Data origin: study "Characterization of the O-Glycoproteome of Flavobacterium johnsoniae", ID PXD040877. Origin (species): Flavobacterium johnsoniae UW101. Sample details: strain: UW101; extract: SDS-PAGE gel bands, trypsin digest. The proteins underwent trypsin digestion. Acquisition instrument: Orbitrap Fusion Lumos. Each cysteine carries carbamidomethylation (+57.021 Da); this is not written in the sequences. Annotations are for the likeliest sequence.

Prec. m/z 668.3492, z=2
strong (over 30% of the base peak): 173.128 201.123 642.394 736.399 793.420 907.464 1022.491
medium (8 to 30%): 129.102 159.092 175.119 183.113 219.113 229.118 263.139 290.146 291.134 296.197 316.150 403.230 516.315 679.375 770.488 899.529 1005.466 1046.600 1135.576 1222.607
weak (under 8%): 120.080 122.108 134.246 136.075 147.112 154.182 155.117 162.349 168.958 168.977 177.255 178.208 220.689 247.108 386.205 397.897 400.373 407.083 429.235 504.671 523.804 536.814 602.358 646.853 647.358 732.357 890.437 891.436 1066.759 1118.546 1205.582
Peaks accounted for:
imm. Y: 136.075
a2: 173.128
y1: 175.119
b2-H2O: 183.113
b2: 201.123
IN[+0.9840] internal: 229.118
y2: 290.146
b3-H2O: 296.197
SIN[+0.9840] internal: 316.150
y3-NH3: 386.205
y3: 403.230
b4: 429.235
y4: 516.315
y5: 679.375
y6: 736.399
y7: 793.420
y8-NH3: 890.437
y8-NH3 isotope: 891.436
y8: 907.464
y9-NH3: 1005.466
y9: 1022.491
y10-NH3: 1118.546
y10: 1135.576
y11-NH3: 1205.582
y11: 1222.607
Candidate: LSIN[+0.9840]NGGYILDR (confident, 99%)
PTMs: deamidation on N4 | Precursor mass error: +0.6 ppm | Intensity explained: 70% | From protein: RemA (remA, A5FLS4) | Order taken from the database: none